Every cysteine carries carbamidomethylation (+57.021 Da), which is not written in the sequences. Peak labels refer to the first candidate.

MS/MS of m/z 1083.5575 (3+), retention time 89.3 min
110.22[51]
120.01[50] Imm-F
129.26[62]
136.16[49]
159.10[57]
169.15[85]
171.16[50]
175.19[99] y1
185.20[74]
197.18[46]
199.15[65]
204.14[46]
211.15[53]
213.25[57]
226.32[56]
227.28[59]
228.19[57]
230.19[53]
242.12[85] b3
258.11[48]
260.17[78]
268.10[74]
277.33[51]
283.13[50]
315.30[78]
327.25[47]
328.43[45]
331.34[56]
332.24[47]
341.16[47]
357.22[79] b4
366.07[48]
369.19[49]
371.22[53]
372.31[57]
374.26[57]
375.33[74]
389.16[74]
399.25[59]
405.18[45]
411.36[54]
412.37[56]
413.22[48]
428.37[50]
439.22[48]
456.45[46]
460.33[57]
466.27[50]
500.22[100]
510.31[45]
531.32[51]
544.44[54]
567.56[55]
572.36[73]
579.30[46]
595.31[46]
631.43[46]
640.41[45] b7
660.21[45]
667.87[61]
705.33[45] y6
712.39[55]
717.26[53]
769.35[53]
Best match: GALDVAIGQLGVPFTCIGQMSADIEGLNFVR
Match confidence: 0.85
Alternative assignments: none in contention
Modifications: only the fixed ones
Elemental formula: C143H230N38O44S2
Calculated mass: 3247.6370 Da
Precursor mass error: +4.2 ppm
Intensity explained: 11%
Bond coverage: 5 of 30
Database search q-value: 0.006
Order not shown by the fragments: G1-L3, V5-I7, G8-E25, G26-V30

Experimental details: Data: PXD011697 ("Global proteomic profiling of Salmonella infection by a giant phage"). Origin (species): Salmonella phage SPN3US. Recorded for this sample: material: cells; medium: M9CA medium with glucose. The digestion used trypsin. Spectrometer: Orbitrap Fusion Lumos. MS2 resolution: low (0.5 m/z tolerance).